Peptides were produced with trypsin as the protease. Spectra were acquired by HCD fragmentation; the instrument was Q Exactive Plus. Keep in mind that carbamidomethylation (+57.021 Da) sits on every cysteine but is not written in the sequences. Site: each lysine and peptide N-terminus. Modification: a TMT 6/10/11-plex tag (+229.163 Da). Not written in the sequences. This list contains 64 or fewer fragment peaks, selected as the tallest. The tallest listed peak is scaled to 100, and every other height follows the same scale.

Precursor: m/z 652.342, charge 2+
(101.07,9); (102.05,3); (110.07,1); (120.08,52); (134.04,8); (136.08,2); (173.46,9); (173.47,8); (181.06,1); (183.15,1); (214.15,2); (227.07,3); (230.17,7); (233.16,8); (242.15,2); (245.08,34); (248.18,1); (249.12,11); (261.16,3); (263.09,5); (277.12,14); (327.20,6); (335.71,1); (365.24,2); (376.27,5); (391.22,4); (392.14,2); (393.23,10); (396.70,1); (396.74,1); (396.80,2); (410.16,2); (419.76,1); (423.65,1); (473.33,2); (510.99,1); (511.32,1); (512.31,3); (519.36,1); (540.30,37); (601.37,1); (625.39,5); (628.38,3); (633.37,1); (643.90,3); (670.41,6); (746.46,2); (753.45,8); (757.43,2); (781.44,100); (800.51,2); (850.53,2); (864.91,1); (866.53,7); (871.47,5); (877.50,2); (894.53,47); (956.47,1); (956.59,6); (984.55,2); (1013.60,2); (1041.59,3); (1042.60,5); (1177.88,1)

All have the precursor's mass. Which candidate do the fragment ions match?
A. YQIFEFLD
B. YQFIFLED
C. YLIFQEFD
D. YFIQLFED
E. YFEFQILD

Choice D, YFIQLFED. How many b and y ions does each candidate match? 3 for A, 5 for B, 4 for C, 8 for D and 3 for E.

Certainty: near certain, 99%
Peak labels:
  101.07 immonium Q
  102.05 immonium E
  120.08 immonium F
  134.04 y1
  136.08 immonium Y
  214.15 int. IQ-CO
  230.17 whole tag
  233.16 int. FI-CO
  242.15 int. IQ
  245.08 y2-H2O
  249.12 int. FE-CO
  261.16 int. FI
  263.09 y2
  277.12 int. FE
  365.24 a1
  392.14 y3-H2O
  393.23 b1
  410.16 y3
  512.31 a2
  540.30 b2
  625.39 a3
  753.45 a4
  781.44 b4
  866.53 a5
  877.50 b5-NH3
  894.53 b5
  1013.60 a6
  1041.59 b6